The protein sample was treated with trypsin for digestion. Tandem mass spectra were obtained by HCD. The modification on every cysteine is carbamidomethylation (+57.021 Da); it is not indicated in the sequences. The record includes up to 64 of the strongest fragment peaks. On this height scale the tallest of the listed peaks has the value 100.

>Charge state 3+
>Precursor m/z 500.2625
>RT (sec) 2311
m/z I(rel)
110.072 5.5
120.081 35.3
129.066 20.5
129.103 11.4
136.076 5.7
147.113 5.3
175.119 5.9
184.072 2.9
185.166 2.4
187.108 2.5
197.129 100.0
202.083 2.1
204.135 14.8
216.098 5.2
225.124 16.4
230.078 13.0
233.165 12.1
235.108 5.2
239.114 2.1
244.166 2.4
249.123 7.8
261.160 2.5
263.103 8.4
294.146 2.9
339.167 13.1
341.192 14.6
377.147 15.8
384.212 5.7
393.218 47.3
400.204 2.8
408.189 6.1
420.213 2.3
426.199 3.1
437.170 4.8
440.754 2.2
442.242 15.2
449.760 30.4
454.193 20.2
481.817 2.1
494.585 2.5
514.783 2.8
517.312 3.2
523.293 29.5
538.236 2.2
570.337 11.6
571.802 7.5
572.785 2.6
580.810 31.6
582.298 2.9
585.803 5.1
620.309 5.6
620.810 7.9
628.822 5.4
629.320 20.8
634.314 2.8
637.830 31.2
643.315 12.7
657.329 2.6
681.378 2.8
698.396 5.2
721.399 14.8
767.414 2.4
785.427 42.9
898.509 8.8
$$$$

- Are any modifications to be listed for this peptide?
  Yes. Modification list: cyclisation to pyroglutamate on the N-terminus.

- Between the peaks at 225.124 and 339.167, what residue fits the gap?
  It works out to 114.043, which fits asparagine (N) (residue mass 114.043).

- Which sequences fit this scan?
  [-17.0265]-QINDFISQKTHGK
Est. probability: 99%
Other candidates: none

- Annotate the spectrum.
  110.072 imm H; 120.081 imm F; 129.103 y1-18; 147.113 y1; 187.108 y2-17; 197.129 a2; 202.083 internal-ND-28; 204.135 y2; 216.098 internal-SQ; 225.124 b2; 230.078 internal-ND; 233.165 internal-FI-28; 235.108 internal-DF-28; 239.114 internal-TH; 261.160 internal-FI; 263.103 internal-DF; 339.167 b3; 341.192 y3; 377.147 internal-NDF; 384.212 y7-18^2; 393.218 y7^2; 426.199 a4; 437.170 b4-17; 440.754 y8-18^2; 442.242 y4; 449.760 y8^2; 454.193 b4; 494.585 precursor-17^3; 514.783 y9-17^2; 523.293 y9^2; 570.337 y5; 571.802 y10-18^2; 580.810 y10^2; 628.822 y11-18^2; 629.320 y11-17^2; 637.830 y11^2; 698.396 y6; 767.414 y7-18; 785.427 y7; 898.509 y8

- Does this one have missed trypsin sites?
  1, located after K9.